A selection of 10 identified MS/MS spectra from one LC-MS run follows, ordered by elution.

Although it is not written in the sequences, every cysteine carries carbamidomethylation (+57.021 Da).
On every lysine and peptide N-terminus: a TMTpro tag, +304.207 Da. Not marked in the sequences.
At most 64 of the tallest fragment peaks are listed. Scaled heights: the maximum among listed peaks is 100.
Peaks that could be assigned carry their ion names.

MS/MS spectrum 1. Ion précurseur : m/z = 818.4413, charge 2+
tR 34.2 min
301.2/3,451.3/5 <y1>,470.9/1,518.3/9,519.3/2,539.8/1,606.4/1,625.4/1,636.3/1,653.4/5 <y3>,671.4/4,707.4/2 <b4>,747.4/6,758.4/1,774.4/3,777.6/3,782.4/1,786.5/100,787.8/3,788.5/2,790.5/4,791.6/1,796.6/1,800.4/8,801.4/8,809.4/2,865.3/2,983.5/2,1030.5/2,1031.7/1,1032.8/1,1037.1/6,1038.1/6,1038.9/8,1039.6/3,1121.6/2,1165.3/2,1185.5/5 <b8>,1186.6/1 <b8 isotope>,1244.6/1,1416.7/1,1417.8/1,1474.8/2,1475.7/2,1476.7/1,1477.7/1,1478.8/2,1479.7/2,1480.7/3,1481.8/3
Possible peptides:
  STLTM[Oxidation]ESDK [85%]
Molecular formula: C56[13C]14H120N12[15N]4O25S
Precursor error: -0.1 ppm
Cleavages seen: 3 of 8
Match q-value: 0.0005

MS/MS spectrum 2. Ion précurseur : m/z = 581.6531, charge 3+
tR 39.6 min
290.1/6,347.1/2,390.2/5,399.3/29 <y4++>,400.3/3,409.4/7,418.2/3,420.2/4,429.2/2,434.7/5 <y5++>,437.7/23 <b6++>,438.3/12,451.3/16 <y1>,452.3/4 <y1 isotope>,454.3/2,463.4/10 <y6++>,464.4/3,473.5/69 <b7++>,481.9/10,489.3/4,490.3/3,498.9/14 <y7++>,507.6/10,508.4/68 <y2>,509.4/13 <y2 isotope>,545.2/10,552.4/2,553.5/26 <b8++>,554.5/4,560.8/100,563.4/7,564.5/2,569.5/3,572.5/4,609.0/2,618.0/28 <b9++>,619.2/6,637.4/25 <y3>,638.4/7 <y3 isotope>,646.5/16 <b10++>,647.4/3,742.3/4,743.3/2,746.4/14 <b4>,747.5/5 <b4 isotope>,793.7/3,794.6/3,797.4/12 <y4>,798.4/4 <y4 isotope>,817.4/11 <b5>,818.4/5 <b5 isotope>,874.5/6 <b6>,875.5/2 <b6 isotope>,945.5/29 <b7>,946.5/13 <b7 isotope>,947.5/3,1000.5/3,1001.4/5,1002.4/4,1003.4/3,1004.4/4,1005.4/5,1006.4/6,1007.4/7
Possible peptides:
  VDVQAGACEGK isolated at M+1 [99%]
Molecular formula: C61[13C]14H126N16[15N]4O24S
Cleavages seen: 7 of 10
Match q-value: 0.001

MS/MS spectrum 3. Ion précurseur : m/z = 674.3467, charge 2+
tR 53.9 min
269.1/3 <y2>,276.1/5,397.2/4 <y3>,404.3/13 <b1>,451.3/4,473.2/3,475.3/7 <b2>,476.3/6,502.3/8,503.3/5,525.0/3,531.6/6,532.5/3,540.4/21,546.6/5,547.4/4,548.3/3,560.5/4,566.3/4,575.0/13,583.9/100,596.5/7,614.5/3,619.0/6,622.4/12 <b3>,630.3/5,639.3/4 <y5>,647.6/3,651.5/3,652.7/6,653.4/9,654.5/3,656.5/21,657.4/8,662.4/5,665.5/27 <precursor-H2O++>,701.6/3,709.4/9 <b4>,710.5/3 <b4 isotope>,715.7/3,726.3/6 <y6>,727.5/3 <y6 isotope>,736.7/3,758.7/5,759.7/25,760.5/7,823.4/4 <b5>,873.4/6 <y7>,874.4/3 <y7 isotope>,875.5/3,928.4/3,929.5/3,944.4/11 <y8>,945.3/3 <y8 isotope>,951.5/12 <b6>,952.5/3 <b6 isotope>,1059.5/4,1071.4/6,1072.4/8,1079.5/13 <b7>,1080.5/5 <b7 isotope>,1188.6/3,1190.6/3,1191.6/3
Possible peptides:
  VAFSNQQSY [99%]
Molecular formula: C54[13C]7H91N13[15N]2O19
Precursor error: -0.2 ppm
Cleavages seen: 7 of 8
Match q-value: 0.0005

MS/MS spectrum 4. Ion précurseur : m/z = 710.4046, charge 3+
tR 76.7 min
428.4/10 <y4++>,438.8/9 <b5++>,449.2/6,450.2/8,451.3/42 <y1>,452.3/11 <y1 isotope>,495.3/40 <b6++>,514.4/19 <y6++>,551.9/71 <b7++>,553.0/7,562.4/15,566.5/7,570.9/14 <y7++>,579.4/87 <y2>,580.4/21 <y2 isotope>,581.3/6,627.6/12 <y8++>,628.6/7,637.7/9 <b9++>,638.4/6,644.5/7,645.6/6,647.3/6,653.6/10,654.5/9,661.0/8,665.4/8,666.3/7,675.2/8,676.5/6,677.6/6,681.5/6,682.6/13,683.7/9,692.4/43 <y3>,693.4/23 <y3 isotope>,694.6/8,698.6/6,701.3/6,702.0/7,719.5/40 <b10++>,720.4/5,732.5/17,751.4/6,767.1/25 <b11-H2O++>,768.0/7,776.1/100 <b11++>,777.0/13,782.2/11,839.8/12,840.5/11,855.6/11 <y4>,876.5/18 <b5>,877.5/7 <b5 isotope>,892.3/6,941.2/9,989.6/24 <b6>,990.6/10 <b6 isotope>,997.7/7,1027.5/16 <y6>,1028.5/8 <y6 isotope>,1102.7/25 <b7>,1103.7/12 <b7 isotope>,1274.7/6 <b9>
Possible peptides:
  EEALELIN[Deamidated]GYIQK [98%]
Molecular formula: C84[13C]14H159N17[15N]4O30
Precursor error: +0.3 ppm
Cleavages seen: 7 of 12
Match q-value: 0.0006
Protein: Peptidyl-prolyl cis-trans isomerase NIMA-interacting 1 (PIN1, Q13526)

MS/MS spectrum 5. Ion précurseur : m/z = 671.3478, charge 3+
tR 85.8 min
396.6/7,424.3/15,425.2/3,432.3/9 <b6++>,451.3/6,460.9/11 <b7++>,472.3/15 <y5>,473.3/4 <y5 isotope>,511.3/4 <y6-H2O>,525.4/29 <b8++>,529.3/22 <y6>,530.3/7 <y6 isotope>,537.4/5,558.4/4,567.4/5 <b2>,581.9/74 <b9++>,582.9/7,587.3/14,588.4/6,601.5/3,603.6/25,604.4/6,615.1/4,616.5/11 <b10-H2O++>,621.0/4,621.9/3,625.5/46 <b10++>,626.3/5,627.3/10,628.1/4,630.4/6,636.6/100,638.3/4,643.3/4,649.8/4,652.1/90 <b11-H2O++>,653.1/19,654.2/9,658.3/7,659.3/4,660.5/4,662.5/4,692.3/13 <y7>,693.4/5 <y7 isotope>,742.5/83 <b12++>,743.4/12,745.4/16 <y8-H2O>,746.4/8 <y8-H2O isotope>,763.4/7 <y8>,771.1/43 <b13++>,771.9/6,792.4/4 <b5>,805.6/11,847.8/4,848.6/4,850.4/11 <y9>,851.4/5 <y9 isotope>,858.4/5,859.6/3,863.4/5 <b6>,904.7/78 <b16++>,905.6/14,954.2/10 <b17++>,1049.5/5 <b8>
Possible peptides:
  DFPGAAGEISAYGPGLVS [99%]
Molecular formula: C85[13C]7H139N19[15N]2O29
Precursor error: -0.4 ppm
Cleavages seen: 12 of 17
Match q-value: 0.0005
Protein: Band 4.1-like protein 2 (EPB41L2, O43491)

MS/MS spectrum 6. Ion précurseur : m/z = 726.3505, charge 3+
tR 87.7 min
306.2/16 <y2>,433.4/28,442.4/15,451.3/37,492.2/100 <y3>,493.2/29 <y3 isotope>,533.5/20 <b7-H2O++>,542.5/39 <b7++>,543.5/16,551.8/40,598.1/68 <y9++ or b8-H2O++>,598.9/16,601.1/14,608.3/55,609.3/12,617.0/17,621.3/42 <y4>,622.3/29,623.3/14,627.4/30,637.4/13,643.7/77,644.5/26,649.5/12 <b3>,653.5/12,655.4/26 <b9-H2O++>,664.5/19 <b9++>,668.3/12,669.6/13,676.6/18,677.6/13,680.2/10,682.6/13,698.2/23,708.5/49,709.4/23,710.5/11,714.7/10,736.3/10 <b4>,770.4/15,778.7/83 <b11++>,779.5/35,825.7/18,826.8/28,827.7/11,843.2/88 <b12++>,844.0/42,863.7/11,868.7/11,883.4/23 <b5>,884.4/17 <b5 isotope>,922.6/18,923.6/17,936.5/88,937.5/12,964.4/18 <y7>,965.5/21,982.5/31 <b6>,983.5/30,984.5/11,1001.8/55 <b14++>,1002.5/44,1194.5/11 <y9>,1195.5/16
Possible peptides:
  ALCSFVTEDEVEWMR isolated at M+1 [99%]
Molecular formula: C89[13C]7H147N21[15N]2O30S2
Cleavages seen: 11 of 14
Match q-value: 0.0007
Protein: Small ribosomal subunit protein uS9m (MRPS9, P82933)

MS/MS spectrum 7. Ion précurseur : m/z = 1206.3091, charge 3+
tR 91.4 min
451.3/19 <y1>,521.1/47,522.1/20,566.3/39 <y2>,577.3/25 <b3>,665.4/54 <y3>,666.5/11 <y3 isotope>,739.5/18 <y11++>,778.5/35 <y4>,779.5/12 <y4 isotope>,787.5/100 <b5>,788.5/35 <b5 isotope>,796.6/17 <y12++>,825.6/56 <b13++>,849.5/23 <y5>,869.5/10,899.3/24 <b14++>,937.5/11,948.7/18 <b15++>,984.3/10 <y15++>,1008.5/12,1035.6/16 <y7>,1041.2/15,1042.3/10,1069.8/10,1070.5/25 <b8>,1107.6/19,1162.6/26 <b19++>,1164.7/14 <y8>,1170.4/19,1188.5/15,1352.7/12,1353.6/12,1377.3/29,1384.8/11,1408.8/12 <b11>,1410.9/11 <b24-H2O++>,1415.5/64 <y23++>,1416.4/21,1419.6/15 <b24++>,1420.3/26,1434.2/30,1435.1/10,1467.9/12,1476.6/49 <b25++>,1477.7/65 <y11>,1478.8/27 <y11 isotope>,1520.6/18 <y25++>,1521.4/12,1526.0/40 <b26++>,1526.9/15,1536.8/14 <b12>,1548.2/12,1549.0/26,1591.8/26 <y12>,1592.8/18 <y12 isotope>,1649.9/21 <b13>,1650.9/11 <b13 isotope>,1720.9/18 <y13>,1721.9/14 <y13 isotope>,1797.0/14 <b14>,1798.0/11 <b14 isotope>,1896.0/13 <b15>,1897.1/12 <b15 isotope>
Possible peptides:
  NSAPLPGEQPLQLFVENPSEEDAAIVDK isolated at M+1 [95%]
Molecular formula: C148[13C]14H257N35[15N]4O53
Cleavages seen: 18 of 27
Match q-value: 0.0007
Protein: Chromodomain-helicase-DNA-binding protein 9 (CHD9, Q3L8U1)

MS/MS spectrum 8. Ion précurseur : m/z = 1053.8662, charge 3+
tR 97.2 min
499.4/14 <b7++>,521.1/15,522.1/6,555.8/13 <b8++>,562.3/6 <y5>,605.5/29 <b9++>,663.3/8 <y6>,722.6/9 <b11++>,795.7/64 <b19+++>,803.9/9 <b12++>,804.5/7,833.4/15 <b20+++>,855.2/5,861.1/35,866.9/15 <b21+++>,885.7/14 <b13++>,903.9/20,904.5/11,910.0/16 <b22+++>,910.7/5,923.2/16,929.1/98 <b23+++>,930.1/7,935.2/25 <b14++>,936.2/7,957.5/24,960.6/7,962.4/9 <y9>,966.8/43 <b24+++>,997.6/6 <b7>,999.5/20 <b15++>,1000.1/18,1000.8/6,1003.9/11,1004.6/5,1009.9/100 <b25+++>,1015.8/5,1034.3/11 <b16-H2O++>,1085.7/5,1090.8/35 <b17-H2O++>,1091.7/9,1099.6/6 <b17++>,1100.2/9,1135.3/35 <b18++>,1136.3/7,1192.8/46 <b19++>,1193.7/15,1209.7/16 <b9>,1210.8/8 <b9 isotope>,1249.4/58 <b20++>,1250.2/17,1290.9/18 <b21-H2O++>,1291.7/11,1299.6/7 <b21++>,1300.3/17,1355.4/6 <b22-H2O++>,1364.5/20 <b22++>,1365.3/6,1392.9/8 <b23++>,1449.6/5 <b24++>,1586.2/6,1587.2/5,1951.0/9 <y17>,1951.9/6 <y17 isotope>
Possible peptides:
  LAAGQHDLVPHYYVESIADLTEGLED [99%]
Molecular formula: C135[13C]7H216N32[15N]2O47
Precursor error: +1.1 ppm
Cleavages seen: 17 of 25
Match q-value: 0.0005

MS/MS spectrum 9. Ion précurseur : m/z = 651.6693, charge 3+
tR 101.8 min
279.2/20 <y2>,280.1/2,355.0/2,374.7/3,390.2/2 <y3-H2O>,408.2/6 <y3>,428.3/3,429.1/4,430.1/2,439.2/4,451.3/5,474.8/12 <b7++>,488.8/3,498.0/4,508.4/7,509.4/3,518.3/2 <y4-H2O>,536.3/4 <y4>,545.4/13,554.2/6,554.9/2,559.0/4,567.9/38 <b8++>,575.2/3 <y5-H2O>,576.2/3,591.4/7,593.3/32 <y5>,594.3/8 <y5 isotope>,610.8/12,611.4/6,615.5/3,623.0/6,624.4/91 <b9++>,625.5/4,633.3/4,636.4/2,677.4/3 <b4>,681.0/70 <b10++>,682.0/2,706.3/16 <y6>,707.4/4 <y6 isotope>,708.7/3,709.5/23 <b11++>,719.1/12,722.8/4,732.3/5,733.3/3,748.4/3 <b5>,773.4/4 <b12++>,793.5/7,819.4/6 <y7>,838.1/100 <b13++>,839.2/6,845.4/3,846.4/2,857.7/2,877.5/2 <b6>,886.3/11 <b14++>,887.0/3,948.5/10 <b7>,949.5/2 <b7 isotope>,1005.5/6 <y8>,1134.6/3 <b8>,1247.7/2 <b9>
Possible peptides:
  DASVAEAWLLGQEPY [90%]
Molecular formula: C83[13C]7H134N18[15N]2O28
Precursor error: +0.4 ppm
Cleavages seen: 11 of 14
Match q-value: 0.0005
Protein: Spectrin beta chain, non-erythrocytic 1 (SPTBN1, Q01082)

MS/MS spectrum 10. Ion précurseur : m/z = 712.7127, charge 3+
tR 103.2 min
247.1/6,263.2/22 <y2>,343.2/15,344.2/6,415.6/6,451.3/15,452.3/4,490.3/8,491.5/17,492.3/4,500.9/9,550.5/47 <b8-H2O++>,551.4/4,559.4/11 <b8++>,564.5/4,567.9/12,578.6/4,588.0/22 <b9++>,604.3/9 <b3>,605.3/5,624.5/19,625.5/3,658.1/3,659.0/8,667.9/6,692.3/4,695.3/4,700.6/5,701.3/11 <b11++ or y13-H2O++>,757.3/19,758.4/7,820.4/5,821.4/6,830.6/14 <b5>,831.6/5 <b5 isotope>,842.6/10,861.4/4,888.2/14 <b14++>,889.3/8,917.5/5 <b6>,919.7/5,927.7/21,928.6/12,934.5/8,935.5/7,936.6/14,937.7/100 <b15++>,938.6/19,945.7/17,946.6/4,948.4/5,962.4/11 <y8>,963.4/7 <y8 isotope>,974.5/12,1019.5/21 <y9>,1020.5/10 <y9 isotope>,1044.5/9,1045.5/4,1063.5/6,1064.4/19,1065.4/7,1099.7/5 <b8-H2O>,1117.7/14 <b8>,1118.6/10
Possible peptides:
  AEVLISTVGPEDCVVPF [90%]
Molecular formula: C90[13C]7H155N19[15N]2O30S
Precursor error: +0.8 ppm
Cleavages seen: 7 of 16
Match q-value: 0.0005
Protein: Methionine--tRNA ligase, cytoplasmic (MARS1, P56192)

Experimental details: Organism: Homo sapiens. The digest was prepared with trypsin. Acquisition: CID on Orbitrap Eclipse. Fragment tolerance: 0.5 m/z.